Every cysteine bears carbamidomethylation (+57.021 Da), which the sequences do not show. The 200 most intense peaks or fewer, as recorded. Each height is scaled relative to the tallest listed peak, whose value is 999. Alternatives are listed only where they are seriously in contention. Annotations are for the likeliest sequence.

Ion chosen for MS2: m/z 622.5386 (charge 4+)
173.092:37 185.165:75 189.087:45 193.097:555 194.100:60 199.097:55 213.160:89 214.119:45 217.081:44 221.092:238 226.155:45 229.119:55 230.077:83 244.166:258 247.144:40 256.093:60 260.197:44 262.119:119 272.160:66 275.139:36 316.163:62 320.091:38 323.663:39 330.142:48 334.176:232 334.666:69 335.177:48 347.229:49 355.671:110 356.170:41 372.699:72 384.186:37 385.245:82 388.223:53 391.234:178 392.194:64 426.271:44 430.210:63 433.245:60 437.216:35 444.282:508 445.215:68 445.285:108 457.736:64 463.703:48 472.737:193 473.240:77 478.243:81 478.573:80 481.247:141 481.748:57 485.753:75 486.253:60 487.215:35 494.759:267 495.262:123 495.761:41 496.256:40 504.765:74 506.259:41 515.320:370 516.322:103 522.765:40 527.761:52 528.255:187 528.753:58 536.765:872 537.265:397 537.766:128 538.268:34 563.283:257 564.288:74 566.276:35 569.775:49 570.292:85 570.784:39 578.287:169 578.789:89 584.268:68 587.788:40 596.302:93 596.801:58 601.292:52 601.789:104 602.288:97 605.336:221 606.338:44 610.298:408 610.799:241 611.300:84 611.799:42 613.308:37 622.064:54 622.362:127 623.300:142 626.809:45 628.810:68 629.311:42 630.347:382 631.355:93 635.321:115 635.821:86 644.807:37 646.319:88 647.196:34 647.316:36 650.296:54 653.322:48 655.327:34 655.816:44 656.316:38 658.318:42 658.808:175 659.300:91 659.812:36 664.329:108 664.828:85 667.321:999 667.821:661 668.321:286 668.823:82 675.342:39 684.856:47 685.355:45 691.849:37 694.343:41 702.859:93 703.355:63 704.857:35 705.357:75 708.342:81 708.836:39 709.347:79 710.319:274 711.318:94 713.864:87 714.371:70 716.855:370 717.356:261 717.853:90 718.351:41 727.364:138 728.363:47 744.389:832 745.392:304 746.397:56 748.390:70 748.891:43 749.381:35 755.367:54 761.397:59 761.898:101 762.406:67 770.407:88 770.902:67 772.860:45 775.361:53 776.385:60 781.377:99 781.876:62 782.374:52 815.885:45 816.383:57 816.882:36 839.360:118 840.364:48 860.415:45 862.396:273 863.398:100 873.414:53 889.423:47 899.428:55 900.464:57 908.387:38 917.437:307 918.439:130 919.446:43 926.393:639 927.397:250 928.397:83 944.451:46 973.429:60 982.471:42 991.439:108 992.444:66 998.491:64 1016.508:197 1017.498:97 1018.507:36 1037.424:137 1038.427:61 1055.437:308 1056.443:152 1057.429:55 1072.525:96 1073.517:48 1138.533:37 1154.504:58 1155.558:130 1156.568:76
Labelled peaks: 244.166 = y2, 391.234 = y3, 506.259 = y4, 563.283 = y5, 710.319 = y6, 839.360 = y7, 926.393 = y8, 463.703 = y8^2+, 1055.437 = y9, 1154.504 = y10, 437.216 = b7^2+, 472.737 = b8^2+, 1072.525 = b9, 536.765 = b9^2+, 610.298 = b10^2+, 667.321 = b11^2+, 445.215 = b11^3+, 716.855 = b12^2+, 478.243 = b12^3+, 781.377 = b13^2+, 991.439 = b17^2+, 226.155 = y2-H2O, 646.319 = y6-CH4SO, 775.361 = y7-CH4SO, 862.396 = y8-CH4SO, 908.387 = y8-H2O, 1037.424 = y9-H2O, 527.761 = b9-H2O^2+, 528.255 = b9-NH3^2+, 601.292 = b10-H2O^2+, 601.789 = b10-NH3^2+, 658.318 = b11-H2O^2+, 658.808 = b11-NH3^2+, 708.342 = b12-NH3^2+, 772.860 = b13-NH3^2+, 815.885 = b14-H2O^2+, 816.383 = b14-NH3^2+, 189.087 = internal ES-CO, 214.119 = internal NV, 217.081 = internal ES, 229.119 = internal VE, 262.119 = internal FN, 320.091 = internal M[+15.9949]GD, 473.240 = b8^2+ isotope, 478.573 = b12^3+ isotope, 528.753 = b9-NH3^2+ isotope, 537.265 = b9^2+ isotope, 537.766 = b9^2+ 2nd isotope, 538.268 = b9^2+ 3rd isotope, 564.288 = y5 isotope, 602.288 = b10-NH3^2+ isotope, 610.799 = b10^2+ isotope, 611.300 = b10^2+ 2nd isotope, 611.799 = b10^2+ 3rd isotope, 647.316 = y6-CH4SO isotope, 667.821 = b11^2+ isotope, 668.321 = b11^2+ 2nd isotope, 668.823 = b11^2+ 3rd isotope, 711.318 = y6 isotope, 717.356 = b12^2+ isotope, 717.853 = b12^2+ 2nd isotope, 718.351 = b12^2+ 3rd isotope, 781.876 = b13^2+ isotope, 782.374 = b13^2+ 2nd isotope, 816.882 = b14-NH3^2+ isotope, 840.364 = y7 isotope, 863.398 = y8-CH4SO isotope, 927.397 = y8 isotope, 928.397 = y8 2nd isotope, 1038.427 = y9-H2O isotope, 1056.443 = y9 isotope
Proposed sequence: KTERPM[+15.9949]NAQFNVESEM[+15.9949]GDFPK
Match confidence: 99%
Modifications: oxidation on M6 and oxidation on M16; Calculated mass: 2486.1206 Da; Precursor mass error: +1.9 ppm; Explained intensity: 48%; From protein: ATP-dependent helicase NAM7 (NAM7, P30771); Location: 856-876; Measured neutral mass: 2486.125 Da; Stretches of unproven order: K1-N7, P20-K21

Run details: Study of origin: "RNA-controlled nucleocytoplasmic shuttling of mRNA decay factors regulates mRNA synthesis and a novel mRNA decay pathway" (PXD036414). The material is from Saccharomyces cerevisiae. Sample details: treatment: anti-FLAG pull-down (bait Xrn1-FLAG); extract: SDS-PAGE in-gel tryptic digest. Protease for the digest: trypsin. The instrument was Q Exactive, and the fragmentation method was HCD.